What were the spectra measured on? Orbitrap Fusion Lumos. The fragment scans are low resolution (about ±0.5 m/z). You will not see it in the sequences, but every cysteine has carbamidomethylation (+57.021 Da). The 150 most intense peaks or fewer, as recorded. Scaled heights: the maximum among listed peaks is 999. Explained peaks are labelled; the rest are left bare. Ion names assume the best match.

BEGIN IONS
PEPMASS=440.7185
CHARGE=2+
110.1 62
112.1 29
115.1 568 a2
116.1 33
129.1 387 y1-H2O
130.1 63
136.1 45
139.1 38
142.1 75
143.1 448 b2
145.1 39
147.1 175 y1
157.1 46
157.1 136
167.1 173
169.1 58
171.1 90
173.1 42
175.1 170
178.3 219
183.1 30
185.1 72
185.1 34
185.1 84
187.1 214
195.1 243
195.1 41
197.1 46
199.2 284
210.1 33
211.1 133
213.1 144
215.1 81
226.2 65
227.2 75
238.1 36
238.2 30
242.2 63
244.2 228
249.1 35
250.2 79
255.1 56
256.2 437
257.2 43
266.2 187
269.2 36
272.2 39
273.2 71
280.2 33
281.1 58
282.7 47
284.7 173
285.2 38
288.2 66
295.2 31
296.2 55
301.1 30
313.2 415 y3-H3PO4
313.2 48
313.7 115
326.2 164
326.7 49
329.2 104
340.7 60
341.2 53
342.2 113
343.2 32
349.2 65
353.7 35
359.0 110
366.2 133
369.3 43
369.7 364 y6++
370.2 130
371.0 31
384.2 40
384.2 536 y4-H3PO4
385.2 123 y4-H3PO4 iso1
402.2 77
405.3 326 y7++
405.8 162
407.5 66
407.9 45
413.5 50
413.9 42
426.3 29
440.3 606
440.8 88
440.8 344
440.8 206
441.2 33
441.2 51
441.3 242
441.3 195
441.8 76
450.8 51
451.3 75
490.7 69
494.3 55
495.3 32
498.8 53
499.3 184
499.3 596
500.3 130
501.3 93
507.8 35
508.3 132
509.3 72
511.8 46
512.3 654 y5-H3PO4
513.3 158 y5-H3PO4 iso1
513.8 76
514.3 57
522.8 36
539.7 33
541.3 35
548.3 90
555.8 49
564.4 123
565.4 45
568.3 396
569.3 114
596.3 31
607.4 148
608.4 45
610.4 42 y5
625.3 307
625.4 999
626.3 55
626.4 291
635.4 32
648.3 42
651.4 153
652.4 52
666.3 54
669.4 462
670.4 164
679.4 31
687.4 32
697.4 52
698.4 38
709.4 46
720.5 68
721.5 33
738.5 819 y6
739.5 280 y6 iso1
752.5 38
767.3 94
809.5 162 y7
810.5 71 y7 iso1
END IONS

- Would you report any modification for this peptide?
  Yes. Present: phosphorylation on S7.

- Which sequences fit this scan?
  AAQKAPS(ph)K
Posterior probability: 99%

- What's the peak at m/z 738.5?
  You are looking at y6 at m/z 738.5, which corresponds to the last 6 residues (QKAPSK), charge 1+.

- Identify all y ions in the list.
  y1, y5, y6 and y7.